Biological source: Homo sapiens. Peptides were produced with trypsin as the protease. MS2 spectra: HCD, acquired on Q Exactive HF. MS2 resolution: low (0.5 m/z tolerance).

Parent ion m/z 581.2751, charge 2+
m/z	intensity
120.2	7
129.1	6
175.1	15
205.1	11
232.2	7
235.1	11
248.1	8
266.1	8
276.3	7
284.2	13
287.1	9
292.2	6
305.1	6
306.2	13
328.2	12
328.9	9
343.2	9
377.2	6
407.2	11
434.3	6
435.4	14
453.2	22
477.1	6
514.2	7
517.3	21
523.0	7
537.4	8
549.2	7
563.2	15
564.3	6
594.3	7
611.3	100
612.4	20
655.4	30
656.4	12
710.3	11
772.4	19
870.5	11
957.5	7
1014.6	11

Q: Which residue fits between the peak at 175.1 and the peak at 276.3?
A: That is a gap of 101.2, so it matches threonine (T) (residue mass 101.0).

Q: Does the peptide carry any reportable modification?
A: Yes. On the peptide: carbamidomethylation on C4.

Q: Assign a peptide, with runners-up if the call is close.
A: FGSC(cam)VPHTTR
Confidence: 0.99

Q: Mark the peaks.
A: {"175.1": "y1", "276.3": "y2", "377.2": "y3", "514.2": "y4", "611.3": "y5", "306.2": "y5++", "710.3": "y6", "870.5": "y7", "957.5": "y8", "1014.6": "y9", "205.1": "b2", "292.2": "b3", "594.3": "y5-NH3", "434.3": "b4-H2O", "612.4": "y5 iso1"}

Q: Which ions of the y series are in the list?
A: y1, y2, y3, y4, y5, y6, y7, y8 and y9.